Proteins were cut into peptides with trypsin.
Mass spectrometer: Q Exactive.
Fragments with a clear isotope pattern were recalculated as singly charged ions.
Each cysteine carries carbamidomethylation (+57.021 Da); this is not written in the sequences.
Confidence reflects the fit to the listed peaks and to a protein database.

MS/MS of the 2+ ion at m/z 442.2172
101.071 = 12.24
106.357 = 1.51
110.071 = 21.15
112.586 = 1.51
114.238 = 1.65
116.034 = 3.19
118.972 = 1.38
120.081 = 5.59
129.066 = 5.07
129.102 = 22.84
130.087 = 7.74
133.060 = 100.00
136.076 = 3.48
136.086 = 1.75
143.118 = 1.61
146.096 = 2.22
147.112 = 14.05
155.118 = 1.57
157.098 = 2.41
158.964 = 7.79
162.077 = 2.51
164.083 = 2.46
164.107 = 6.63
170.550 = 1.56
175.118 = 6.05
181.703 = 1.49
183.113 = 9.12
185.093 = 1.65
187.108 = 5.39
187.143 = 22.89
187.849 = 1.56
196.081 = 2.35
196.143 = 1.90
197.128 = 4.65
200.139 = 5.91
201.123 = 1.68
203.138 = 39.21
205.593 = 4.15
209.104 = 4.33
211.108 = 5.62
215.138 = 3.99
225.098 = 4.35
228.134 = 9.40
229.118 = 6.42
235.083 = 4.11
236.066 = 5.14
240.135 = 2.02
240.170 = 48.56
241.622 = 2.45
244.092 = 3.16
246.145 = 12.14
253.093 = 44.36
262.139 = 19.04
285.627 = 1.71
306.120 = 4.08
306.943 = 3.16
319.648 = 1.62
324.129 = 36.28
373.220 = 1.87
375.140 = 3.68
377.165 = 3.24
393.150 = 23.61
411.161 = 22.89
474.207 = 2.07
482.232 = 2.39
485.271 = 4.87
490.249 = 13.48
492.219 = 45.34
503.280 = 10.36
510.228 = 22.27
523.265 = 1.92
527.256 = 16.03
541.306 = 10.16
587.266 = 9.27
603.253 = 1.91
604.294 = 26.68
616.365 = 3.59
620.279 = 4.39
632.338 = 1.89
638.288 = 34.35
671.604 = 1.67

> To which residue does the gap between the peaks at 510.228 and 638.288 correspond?
Observed 128.060, residue mass 128.059, matched to glutamine (Q).

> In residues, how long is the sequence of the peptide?
8 residues in total.

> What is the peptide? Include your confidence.
DHASVQIN
Assignment confidence: very high

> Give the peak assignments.
101.071 is Q immonium; 110.071 is H immonium; 116.034 is y1-NH3; 133.060 is y1; 187.108 is internal-SV; 209.104 is internal-HA; 225.098 is a2; 228.134 is y2-H2O; 229.118 is y2-NH3; 235.083 is b2-H2O; 246.145 is y2; 253.093 is b2; 306.120 is b3-H2O; 319.648 is b6(2+); 324.129 is b3; 393.150 is b4-H2O; 411.161 is b4; 482.232 is a5; 492.219 is b5-H2O; 510.228 is b5; 620.279 is b6-H2O; 638.288 is b6

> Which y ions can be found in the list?
y1 and y2.

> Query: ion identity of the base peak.
m/z: 133.060 | Ion: y1 | Description: the last residue (N), charge 1+